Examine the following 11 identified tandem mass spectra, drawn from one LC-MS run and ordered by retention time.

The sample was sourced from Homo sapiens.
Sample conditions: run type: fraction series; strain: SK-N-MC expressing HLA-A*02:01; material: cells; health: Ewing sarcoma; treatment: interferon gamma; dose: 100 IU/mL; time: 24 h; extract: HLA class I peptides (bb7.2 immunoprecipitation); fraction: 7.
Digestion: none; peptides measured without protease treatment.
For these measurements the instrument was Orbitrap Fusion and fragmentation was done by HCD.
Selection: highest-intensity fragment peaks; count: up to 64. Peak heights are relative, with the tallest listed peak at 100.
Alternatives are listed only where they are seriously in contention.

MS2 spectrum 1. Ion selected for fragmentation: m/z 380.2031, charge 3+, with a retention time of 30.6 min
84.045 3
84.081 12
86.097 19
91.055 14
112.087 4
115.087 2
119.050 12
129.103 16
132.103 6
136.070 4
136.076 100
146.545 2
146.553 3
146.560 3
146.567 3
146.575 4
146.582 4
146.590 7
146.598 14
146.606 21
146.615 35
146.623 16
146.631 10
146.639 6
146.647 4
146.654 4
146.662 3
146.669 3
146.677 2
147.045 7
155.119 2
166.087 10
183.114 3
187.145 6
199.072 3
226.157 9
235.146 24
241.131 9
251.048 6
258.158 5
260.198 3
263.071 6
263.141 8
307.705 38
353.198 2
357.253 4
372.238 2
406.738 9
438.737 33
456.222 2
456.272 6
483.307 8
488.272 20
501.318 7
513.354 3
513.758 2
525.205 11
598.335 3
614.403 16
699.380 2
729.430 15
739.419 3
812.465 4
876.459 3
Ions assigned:
132.103,y1
260.198,y2
357.253,y3
513.354,y4
614.403,y5
307.705,y5²⁺
729.430,y6
876.459,y7
438.737,y7²⁺
488.272,y8²⁺
263.141,b2
525.205,b4
812.465,y7-CH4SO
406.738,y7-CH4SO²⁺
456.272,y8-CH4SO²⁺
235.146,a2
226.157,int(PK)
258.158,int(TR)
263.071,int(M[Oxidation]D)
483.307,int(TRPK)
84.081,imm(K-NH3)
86.097,imm(L/I)
112.087,imm(R-NH3)
136.076,imm(Y)
Shortlist:
1. YVM[Oxidation]DTRPKL | 0.99
Modifications: oxidation on M3
Calculated mass: 1137.5852 Da
Taxon: Homo sapiens

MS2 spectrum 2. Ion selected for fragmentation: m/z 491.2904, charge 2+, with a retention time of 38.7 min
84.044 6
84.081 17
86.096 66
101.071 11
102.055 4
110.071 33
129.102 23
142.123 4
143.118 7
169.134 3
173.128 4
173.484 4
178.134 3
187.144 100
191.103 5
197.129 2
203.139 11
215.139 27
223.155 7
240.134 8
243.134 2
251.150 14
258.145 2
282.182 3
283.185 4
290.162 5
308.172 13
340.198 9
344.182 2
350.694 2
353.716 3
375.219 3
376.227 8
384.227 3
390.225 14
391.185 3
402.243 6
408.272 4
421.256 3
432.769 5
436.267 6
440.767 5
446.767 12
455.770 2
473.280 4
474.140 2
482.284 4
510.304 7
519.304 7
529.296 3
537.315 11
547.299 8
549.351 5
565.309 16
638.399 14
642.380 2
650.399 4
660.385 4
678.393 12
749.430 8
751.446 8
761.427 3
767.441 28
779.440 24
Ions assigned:
203.139,y2
340.198,y3
510.304,y5
638.399,y6
767.441,y7
384.227,y7²⁺
440.767,y8²⁺
215.139,b2
344.182,b3
529.296,b5
642.380,b6
779.440,b7
390.225,b7²⁺
446.767,b8²⁺
749.430,y7-H2O
375.219,y7-H2O²⁺
197.129,b2-H2O
761.427,b7-H2O
187.144,a2
751.446,a7
482.284,parent-H2O²⁺
223.155,int(LH-CO)
240.134,int(EK-H2O)
243.134,int(LE)
251.150,int(LH)
258.145,int(EK)
308.172,int(GLH)
421.256,int(GLHL)
436.267,int(KGLH)
84.044,imm(E-H2O)
84.081,imm(K-NH3)
86.096,imm(L/I)
102.055,imm(E)
110.071,imm(H)
Shortlist:
1. TLEKGLHLA | 0.99
Modifications: none
Calculated mass: 980.5655 Da
Taxon: Homo sapiens

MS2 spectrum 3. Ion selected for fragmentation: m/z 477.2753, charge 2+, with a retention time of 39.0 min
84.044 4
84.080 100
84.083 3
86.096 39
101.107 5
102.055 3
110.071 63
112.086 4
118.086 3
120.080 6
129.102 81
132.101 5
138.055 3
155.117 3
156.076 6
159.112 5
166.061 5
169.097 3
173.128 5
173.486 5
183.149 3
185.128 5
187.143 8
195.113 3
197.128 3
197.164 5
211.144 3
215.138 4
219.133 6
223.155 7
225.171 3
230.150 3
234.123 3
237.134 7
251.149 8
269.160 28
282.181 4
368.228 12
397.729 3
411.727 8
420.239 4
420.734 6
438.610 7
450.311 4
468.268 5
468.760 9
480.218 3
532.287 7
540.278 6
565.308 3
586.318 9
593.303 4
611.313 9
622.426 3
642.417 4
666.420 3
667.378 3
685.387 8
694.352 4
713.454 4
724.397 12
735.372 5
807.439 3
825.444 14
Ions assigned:
132.101,y1
269.160,y2
368.228,y3
540.278,y5
611.313,y6
724.397,y7
825.444,y8
230.150,b2
586.318,b6
685.387,b7
411.727,b8²⁺
251.149,y2-H2O
593.303,y6-H2O
807.439,y8-H2O
667.378,b7-H2O
101.107,a1
468.268,parent-H2O²⁺
468.760,parent-NH3²⁺
84.080,imm(K-NH3)
86.096,imm(L/I)
110.071,imm(H)
Shortlist:
1. KTLAGDVHI | 0.99
Modifications: none
Calculated mass: 952.5342 Da
Taxon: Homo sapiens

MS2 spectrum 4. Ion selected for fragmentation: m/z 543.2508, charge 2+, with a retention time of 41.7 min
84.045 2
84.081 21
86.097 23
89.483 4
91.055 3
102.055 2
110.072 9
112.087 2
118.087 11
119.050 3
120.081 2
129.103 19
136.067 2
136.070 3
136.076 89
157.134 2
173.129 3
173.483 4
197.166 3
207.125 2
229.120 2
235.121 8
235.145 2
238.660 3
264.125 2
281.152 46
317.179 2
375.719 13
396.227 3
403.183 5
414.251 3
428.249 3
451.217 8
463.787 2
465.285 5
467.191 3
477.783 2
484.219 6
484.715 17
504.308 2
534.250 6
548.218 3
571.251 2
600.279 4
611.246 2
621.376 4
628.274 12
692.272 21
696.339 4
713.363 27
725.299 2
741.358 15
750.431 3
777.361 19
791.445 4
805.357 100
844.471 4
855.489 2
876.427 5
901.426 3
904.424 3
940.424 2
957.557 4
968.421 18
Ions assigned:
118.087,y1
281.152,y2
548.218,b4
692.272,b6
805.357,b7
403.183,b7²⁺
968.421,b8
484.715,b8²⁺
484.219,b4-CH4SO
571.251,b5-CH4SO
628.274,b6-CH4SO
741.358,b7-CH4SO
904.424,b8-CH4SO
777.361,a7
940.424,a8
534.250,parent-H2O²⁺
84.045,imm(E-H2O)
86.097,imm(L/I)
102.055,imm(E)
112.087,imm(R-NH3)
136.076,imm(Y)
Shortlist:
1. RM[Oxidation]EDSGIYV | 0.99
Modifications: oxidation on M2
Calculated mass: 1084.4859 Da
Taxon: Homo sapiens
Apparently also in the isolation window: KLIEHPHVL, charge 2, m/z 543.33; its peaks: y4 465.285, b5 621.376, y7 844.471, b7 855.489, y8 957.557

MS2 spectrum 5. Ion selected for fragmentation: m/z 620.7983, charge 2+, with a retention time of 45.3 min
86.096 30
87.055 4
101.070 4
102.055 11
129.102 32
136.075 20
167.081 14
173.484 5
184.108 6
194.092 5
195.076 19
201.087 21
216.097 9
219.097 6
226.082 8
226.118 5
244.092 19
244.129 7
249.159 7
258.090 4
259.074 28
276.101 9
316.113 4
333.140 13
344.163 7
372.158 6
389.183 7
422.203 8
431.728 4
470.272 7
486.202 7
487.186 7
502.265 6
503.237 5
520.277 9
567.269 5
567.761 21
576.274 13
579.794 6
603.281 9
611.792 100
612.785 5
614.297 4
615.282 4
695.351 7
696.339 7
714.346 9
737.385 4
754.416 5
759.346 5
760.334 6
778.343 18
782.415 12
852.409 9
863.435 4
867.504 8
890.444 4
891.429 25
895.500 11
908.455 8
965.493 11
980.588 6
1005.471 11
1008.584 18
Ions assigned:
219.097,y2
333.140,y3
737.385,y6
852.409,y7
965.493,y8
276.101,b2
389.183,b3
908.455,b7
576.274,b9²⁺
201.087,y2-H2O
316.113,y3-NH3
258.090,b2-H2O
259.074,b2-NH3
372.158,b3-NH3
486.202,b4-H2O
487.186,b4-NH3
614.297,b5-H2O
615.282,b5-NH3
778.343,b6-NH3
890.444,b7-H2O
891.429,b7-NH3
1005.471,b8-NH3
503.237,b8-NH3²⁺
567.269,b9-H2O²⁺
567.761,b9-NH3²⁺
101.070,a1
611.792,parent-H2O²⁺
216.097,int(NE-CO)
226.082,int(NE-H2O)
244.092,int(NE)
244.129,int(DK)
520.277,int(IDKY)
86.096,imm(L/I)
87.055,imm(N)
102.055,imm(E)
136.075,imm(Y)
Shortlist:
1. QM[Oxidation]IDKYINEA | 0.99
Modifications: oxidation on M2
Calculated mass: 1239.5805 Da
Taxon: Homo sapiens

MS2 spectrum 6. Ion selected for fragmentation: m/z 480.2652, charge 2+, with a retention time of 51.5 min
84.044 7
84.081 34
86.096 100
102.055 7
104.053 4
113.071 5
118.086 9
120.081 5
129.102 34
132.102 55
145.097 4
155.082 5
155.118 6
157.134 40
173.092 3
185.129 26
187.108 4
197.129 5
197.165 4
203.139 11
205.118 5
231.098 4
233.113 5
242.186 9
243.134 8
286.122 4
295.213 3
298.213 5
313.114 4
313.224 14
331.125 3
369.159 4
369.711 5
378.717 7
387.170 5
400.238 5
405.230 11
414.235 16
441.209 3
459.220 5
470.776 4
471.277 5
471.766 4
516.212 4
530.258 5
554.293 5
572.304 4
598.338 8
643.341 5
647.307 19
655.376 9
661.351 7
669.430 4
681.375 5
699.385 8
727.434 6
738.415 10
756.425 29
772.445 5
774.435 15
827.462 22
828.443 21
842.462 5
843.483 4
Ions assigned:
132.102,y1
647.307,y6
242.186,b2
313.224,b3
598.338,b6
699.385,b7
243.134,y2-H2O
295.213,b3-H2O
197.129,b4-NH3²⁺
681.375,b7-H2O
286.122,int(PGM)
387.170,int(PGMT)
516.212,int(PGMTE)
84.044,imm(E-H2O)
84.081,imm(K-NH3)
86.096,imm(L/I)
102.055,imm(E)
104.053,imm(M)
Shortlist:
1. KLAPGMTEI | 0.99
Modifications: none
Calculated mass: 958.5158 Da
Taxon: Homo sapiens

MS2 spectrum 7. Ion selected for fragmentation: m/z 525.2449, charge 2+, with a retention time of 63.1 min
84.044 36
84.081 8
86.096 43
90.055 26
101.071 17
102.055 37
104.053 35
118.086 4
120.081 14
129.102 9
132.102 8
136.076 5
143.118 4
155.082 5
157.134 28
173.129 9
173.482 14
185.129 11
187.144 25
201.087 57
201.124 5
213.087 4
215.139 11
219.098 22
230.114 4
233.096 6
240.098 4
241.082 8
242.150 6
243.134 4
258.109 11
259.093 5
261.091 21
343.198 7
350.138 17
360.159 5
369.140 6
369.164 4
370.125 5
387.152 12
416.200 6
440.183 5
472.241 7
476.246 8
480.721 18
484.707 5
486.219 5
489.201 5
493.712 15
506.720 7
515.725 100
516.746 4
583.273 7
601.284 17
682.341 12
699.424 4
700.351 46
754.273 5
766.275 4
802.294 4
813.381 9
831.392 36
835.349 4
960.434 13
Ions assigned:
90.055,y1
219.098,y2
350.138,y3
835.349,y7
215.139,b2
343.198,b3
472.241,b4
601.284,b5
700.351,b6
831.392,b7
960.434,b8
201.087,y2-H2O
583.273,b5-H2O
682.341,b6-H2O
813.381,b7-H2O
187.144,a2
230.114,int(QE-CO)
233.096,int(ME-CO)
240.098,int(QE-H2O)
241.082,int(EE-H2O)
242.150,int(LQ)
258.109,int(QE)
259.093,int(EE)
261.091,int(ME)
360.159,int(EVM)
369.140,int(QEE-H2O)
387.152,int(QEE)
486.219,int(QEEV)
489.201,int(EEVM)
84.044,imm(E-H2O)
86.096,imm(L/I)
101.071,imm(Q)
102.055,imm(E)
104.053,imm(M)
Shortlist:
1. TLQEEVMEA | 0.99
Modifications: none
Calculated mass: 1048.4747 Da
Taxon: Homo sapiens

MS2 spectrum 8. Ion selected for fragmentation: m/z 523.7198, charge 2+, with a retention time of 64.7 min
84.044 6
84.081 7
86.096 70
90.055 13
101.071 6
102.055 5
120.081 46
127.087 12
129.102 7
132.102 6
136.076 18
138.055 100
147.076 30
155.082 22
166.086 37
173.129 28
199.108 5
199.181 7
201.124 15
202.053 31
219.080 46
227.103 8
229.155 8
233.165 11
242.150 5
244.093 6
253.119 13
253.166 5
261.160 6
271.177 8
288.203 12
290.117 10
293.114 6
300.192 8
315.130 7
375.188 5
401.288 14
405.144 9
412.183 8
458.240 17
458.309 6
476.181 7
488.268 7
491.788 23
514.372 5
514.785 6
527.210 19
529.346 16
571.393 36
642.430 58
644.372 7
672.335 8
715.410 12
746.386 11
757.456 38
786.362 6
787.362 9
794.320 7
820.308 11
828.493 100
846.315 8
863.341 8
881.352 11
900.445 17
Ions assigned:
166.086,y1
253.119,y2
846.315,y7
201.124,b2
794.320,b7
881.352,b8
863.341,b8-H2O
173.129,a2
84.044,imm(E-H2O)
86.096,imm(L/I)
102.055,imm(E)
120.081,imm(F)
136.076,imm(Y)
Shortlist:
1. SIYEGDESF | 0.90
Modifications: none
Calculated mass: 1045.4240 Da
Taxon: Homo sapiens

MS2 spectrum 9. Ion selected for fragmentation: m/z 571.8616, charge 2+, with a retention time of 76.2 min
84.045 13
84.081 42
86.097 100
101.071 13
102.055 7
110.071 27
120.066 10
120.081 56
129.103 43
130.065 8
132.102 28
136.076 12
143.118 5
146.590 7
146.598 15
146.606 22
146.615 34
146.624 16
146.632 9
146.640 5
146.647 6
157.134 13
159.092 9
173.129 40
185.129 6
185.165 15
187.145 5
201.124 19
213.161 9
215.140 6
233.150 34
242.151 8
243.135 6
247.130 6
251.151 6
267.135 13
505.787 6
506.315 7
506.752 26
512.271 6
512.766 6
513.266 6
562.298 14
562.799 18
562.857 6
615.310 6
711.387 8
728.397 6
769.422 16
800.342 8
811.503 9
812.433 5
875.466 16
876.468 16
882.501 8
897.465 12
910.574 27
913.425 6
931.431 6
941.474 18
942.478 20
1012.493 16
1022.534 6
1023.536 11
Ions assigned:
132.102,y1
233.150,y2
185.129,b2
811.503,b8
910.574,b9
506.315,b10²⁺
215.140,y2-H2O
157.134,a2
562.857,parent-H2O²⁺
84.045,imm(Q-NH3)
84.081,imm(K-NH3)
86.097,imm(L/I)
101.071,imm(Q)
Shortlist:
1. ALQGIKSIVTL | 0.90
Modifications: none
Calculated mass: 1141.7071 Da
Taxon: Homo sapiens

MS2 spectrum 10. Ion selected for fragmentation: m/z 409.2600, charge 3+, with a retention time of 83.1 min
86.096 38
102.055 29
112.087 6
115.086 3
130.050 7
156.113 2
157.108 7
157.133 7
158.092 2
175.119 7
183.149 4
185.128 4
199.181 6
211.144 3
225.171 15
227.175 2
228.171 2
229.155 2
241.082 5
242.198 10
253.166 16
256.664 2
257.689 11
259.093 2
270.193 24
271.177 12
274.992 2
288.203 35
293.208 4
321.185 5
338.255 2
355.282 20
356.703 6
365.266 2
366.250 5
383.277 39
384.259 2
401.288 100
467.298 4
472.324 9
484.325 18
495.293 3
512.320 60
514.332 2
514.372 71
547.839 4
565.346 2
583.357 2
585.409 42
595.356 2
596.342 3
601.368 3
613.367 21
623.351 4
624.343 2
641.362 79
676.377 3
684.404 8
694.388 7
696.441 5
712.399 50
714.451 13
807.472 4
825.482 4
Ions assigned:
288.203,y2
401.288,y3
514.372,y4
257.689,y4²⁺
585.409,y5
293.208,y5²⁺
714.451,y6
270.193,b2
383.277,b3
512.320,b4
256.664,b4²⁺
641.362,b5
321.185,b5²⁺
712.399,b6
356.703,b6²⁺
825.482,b7
547.839,b9²⁺
271.177,y2-NH3
384.259,y3-NH3
696.441,y6-H2O
253.166,b2-NH3
365.266,b3-H2O
366.250,b3-NH3
495.293,b4-NH3
623.351,b5-H2O
694.388,b6-H2O
807.472,b7-H2O
242.198,a2
355.282,a3
484.325,a4
613.367,a5
684.404,a6
157.133,int(AL-CO)
185.128,int(AL)
199.181,int(LL-CO)
227.175,int(LL)
241.082,int(EE-H2O)
259.093,int(EE)
86.096,imm(L/I)
102.055,imm(E)
112.087,imm(R-NH3)
Shortlist:
1. RLLEEALLRL | 0.99
Modifications: none
Calculated mass: 1224.7554 Da
Taxon: Homo sapiens

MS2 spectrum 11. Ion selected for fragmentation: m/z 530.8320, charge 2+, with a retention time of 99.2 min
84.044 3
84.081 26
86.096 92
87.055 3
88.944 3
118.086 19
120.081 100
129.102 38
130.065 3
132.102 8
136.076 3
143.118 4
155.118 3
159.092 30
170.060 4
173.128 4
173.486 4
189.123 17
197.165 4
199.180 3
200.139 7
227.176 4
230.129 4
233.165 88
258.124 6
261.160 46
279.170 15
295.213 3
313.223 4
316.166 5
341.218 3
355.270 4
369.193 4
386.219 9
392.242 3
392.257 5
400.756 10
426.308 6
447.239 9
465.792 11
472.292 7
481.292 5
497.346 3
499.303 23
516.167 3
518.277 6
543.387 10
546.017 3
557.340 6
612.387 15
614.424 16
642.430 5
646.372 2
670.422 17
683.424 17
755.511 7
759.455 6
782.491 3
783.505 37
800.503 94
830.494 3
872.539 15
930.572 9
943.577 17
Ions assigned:
118.086,y1
189.123,y2
543.387,y5
614.424,y6
800.503,y7
400.756,y7²⁺
261.160,b2
447.239,b3
518.277,b4
646.372,b5
759.455,b6
872.539,b7
943.577,b8
472.292,b8²⁺
392.242,y7-NH3²⁺
233.165,a2
199.180,int(IL-CO)
200.139,int(AK)
227.176,int(IL)
230.129,int(WA-CO)
258.124,int(WA)
313.223,int(AKI)
355.270,int(KIL)
386.219,int(WAK)
426.308,int(AKIL)
499.303,int(IWAK)
84.081,imm(K-NH3)
86.096,imm(L/I)
120.081,imm(F)
159.092,imm(W)
Shortlist:
1. FIWAKILAV | 0.99
Modifications: none
Calculated mass: 1059.6481 Da
Taxon: Homo sapiens